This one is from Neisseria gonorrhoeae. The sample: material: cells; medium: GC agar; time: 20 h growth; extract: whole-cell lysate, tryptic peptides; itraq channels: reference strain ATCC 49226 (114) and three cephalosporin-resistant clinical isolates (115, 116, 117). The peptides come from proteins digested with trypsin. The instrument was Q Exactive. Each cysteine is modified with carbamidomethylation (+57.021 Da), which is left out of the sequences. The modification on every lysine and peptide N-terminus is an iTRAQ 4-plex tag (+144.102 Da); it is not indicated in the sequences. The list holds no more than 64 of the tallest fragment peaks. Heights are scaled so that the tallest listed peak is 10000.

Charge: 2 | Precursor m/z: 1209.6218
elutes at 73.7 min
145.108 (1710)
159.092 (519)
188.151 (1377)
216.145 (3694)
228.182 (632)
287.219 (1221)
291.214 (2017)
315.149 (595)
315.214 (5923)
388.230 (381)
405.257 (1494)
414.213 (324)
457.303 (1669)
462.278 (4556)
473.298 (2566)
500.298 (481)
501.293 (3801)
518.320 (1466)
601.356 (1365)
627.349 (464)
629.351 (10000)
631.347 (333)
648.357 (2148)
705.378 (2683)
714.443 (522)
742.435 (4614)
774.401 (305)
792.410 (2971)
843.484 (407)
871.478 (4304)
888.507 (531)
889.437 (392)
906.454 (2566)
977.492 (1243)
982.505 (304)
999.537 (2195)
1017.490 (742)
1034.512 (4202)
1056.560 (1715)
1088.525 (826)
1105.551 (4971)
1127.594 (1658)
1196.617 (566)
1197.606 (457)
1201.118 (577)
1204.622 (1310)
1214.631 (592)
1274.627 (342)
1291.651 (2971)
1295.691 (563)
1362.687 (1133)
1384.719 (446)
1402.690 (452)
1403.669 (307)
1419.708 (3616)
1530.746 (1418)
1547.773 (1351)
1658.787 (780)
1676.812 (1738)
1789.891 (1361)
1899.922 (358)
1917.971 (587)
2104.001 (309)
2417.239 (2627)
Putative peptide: AVWQLEQGASVAGANSGWGNK
Certainty: almost certain
Modifications: only the fixed ones | Chemical formula: C101[13C]6H164N30[15N]2O32 | Error: -1.7 ppm | Share of listed intensity explained: 90% | Bonds covered: 20 of 20 | Measured neutral mass: 2417.229 Da
Fragment matches: 291.214 y(1); 405.257 y(2); 462.278 y(3); 648.357 y(4); 705.378 y(5); 792.410 y(6); 906.454 y(7); 977.492 y(8); 1034.512 y(9); 1105.551 y(10); 1204.622 y(11); 1291.651 y(12); 1362.687 y(13); 1419.708 y(14); 1547.773 y(15); 1676.812 y(16); 1789.891 y(17); 216.145 b(1); 315.214 b(2); 501.293 b(3); 629.351 b(4); 742.435 b(5); 871.478 b(6); 999.537 b(7); 1056.560 b(8); 1127.594 b(9); 1214.631 b(10); 1384.719 b(12); 388.230 y(2)-NH3; 1017.490 y(9)-NH3; 1088.525 y(10)-NH3; 1274.627 y(12)-NH3; 1402.690 y(14)-NH3; 1530.746 y(15)-NH3; 1658.787 y(16)-H2O; 982.505 b(7)-NH3; 1196.617 b(10)-H2O; 1197.606 b(10)-NH3; 1295.691 b(11)-H2O; 188.151 a(1); 287.219 a(2); 473.298 a(3); 601.356 a(4); 714.443 a(5); 843.484 a(6); 1201.118 precursor-NH3^2; 414.213 VWQ internal; 159.092 immonium W; 145.108 intact tag